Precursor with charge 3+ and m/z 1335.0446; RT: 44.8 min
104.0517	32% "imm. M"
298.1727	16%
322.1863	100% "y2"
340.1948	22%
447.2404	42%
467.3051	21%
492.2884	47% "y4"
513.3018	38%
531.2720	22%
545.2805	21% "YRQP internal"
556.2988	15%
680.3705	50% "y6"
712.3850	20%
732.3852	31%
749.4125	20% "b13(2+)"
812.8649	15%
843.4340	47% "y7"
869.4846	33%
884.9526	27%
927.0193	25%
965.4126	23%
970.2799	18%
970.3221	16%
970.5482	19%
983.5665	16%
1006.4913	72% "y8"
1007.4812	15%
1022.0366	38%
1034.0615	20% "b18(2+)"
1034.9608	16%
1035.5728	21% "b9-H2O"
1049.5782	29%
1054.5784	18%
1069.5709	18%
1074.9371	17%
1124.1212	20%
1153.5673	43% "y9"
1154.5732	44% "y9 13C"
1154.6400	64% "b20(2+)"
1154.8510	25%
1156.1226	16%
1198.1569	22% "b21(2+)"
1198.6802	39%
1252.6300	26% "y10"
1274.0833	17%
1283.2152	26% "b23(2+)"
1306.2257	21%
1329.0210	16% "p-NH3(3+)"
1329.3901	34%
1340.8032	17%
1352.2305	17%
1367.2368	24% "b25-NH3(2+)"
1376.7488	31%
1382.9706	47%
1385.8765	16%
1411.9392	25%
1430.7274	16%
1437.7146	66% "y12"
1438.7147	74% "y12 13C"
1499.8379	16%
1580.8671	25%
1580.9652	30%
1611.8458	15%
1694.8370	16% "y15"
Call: APNYRQPIIISIMLQLSQQLSGINAVFYYSTGIFR selected as M+1
Assignment confidence: very likely
Monoisotopic mass: 4001.1237 Da
Share of listed intensity explained: 46%
Cleavages seen: 12 of 34
Source protein: Solute carrier family 2, facilitated glucose transporter member 3 (SLC2A3, A0A9L0RYT5)
Organism: Equus caballus

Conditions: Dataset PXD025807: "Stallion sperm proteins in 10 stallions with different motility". The sample was obtained from Equus caballus. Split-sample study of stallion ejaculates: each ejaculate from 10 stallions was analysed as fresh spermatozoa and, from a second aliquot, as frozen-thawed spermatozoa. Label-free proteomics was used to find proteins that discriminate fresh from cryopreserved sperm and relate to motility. Experimental condition: material: spermatozoa; method: reversed-phase UHPLC, positive ESI, Q-TOF, auto MS/MS, label-free. The sample was digested using trypsin. MS2 fragmentation method: CID.